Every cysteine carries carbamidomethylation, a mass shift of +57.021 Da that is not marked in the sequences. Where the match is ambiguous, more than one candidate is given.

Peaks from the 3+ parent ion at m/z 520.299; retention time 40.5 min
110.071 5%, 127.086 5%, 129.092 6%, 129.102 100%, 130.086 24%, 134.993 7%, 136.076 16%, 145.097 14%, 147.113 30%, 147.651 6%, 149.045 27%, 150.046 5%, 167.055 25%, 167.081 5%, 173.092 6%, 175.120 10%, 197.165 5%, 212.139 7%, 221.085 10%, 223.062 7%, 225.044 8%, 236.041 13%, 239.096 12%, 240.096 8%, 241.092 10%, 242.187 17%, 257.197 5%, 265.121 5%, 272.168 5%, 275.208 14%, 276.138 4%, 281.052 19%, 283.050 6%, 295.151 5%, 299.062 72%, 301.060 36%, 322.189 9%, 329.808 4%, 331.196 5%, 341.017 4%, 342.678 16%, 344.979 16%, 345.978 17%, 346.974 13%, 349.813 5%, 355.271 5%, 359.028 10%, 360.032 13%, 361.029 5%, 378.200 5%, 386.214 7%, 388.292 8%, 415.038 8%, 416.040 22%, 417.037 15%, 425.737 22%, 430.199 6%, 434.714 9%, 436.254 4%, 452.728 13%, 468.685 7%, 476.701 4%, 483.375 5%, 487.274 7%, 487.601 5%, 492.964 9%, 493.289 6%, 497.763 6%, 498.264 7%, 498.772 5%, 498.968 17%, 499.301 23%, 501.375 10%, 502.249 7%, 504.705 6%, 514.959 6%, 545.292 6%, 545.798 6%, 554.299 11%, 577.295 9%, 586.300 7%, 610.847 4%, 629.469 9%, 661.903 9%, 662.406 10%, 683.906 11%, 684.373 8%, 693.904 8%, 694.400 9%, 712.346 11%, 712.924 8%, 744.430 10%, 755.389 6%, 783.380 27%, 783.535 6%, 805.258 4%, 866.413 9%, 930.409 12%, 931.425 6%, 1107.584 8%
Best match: ATGRYYAM(+15.99)KILKK, 99%
Mods: oxidation on M8; Molecular formula: C71H119N19O18S; Calculated monoisotopic mass: 1557.8701 Da; Explained intensity: 36%; Backbone bonds with an ion: 10 of 12; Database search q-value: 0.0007; Protein's organism: Homo sapiens; Residues whose order the peaks leave open: G3-R4
Assignments: 129.102 [y_1-H2O] | 130.086 [y_1-NH3] | 136.076 [immonium Y] | 145.097 [a_2] | 147.113 [y_1] | 173.092 [b_2] | 257.197 [y_2-H2O] | 275.208 [y_2] | 386.214 [b_4] | 388.292 [y_3] | 498.968 [precursor-CH4SO+++] | 499.301 [precursor-CH4SO+++ iso1] | 501.375 [y_4] | 577.295 [b_10-H2O++] | 586.300 [b_10++] | 629.469 [y_5] | 661.903 [y_11-CH4SO++] | 662.406 [y_11-CH4SO++ iso1] | 693.904 [y_11++] | 694.400 [y_11++ iso1] | 712.346 [b_6] | 744.430 [y_12++] | 755.389 [a_7] | 783.380 [b_7] | 866.413 [b_8-CH4SO] | 930.409 [b_8]

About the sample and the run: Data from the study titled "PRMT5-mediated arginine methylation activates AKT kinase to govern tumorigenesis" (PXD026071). Species sampled: Homo sapiens. Conditions of this sample: strain: HEK293T; material: cells; genotype: HA-AKT1 overexpression; time: 48 h post transfection; extract: HA immunoprecipitation, AKT1 gel band. For digestion, trypsin was used. Spectra were recorded on Orbitrap Fusion Lumos using HCD fragmentation.